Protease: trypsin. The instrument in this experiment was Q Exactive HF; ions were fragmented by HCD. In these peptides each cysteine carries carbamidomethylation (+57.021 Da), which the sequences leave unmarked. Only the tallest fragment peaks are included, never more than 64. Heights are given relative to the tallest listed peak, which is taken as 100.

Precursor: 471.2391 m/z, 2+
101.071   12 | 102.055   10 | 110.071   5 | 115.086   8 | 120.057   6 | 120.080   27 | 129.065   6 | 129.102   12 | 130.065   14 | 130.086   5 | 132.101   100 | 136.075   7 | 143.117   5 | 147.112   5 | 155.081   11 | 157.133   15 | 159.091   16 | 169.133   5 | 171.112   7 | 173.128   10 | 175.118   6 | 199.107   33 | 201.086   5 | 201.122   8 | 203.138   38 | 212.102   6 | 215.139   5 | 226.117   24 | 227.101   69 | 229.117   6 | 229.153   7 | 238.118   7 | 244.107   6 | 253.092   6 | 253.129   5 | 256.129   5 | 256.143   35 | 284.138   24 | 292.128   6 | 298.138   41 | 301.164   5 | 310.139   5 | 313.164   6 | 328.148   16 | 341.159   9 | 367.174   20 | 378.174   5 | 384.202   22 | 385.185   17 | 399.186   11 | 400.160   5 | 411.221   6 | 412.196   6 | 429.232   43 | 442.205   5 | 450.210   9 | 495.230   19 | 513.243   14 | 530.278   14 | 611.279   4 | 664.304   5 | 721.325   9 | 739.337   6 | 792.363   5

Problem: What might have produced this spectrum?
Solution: {"AGPWTPEAI": "99%"}

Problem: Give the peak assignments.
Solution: 101.07 -> a2, 102.06 -> immonium E, 129.07 -> b2, 132.10 -> y1, 159.09 -> immonium W, 203.14 -> y2, 226.12 -> b3, 298.14 -> int PEA, 310.14 -> int TPE-H2O, 328.15 -> int TPE, 341.16 -> int GPW, 367.17 -> int PWT-H2O, 384.20 -> a4, 385.19 -> int PWT, 399.19 -> int TPEA, 411.22 -> y4-H2O, 412.20 -> b4, 429.23 -> y4, 442.21 -> int GPWT, 495.23 -> b5-H2O, 513.24 -> b5, 530.28 -> y5, 611.28 -> int PWTPE, 721.33 -> b7-H2O, 739.34 -> b7, 792.36 -> b8-H2O

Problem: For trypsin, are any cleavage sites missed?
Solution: It has none.